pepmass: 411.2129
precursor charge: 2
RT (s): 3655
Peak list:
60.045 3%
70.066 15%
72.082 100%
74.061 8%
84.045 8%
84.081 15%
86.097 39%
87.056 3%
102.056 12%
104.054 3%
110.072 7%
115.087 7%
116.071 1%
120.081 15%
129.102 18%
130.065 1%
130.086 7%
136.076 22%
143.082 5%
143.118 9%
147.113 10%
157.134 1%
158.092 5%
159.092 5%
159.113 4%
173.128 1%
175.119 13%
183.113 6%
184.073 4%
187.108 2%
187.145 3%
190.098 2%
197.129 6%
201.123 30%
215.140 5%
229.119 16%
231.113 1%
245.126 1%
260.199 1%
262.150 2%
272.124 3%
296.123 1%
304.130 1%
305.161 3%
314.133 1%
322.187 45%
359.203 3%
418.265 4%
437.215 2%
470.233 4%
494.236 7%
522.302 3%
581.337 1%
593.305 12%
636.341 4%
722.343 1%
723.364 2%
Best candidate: VEVGDFR (99%)
Calculated monoisotopic mass: 820.4079 Da
Explained intensity: 53%
Backbone bonds with an ion: 6 of 6
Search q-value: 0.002
Protein: Serpin domain-containing protein (LOC100775287, I1JTG3)
Organism: Glycine max
Residues whose order the peaks leave open: none
Assigned peaks: y1 (175.119), y2 (322.187), y3 (437.215), y4 (494.236), y5 (593.305), y6 (722.343), b2 (229.119), y1-NH3 (158.092), y2-NH3 (305.161), a2 (201.123), VGD internal (272.124), V immonium (72.082), E-H2O immonium (84.045), E immonium (102.056), F immonium (120.081)

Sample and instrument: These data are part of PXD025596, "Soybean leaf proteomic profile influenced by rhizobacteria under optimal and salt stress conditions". The analysed material came from Glycine max. Conditions of this sample: material: leaf; setting: growth chamber, vermiculite; time: 28 days after planting. The proteins were cleaved with trypsin. Mass spectrometer: Q Exactive HF.